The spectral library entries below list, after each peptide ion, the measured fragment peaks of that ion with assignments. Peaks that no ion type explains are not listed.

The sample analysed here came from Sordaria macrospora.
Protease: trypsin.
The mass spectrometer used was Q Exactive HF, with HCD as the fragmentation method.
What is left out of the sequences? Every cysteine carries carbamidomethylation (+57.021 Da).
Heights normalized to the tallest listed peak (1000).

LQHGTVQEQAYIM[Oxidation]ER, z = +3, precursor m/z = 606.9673
m/z=136.076; ab=1000; label=imm(Y)
m/z=175.120; ab=260; label=y1
m/z=451.202; ab=255; label=y3
m/z=564.281; ab=393; label=y4
m/z=636.354; ab=274; label=b6
m/z=727.346; ab=503; label=y5
m/z=734.389; ab=488; label=y6-CH4SO
m/z=764.416; ab=266; label=b7
m/z=798.390; ab=466; label=y6
Probability: 0.99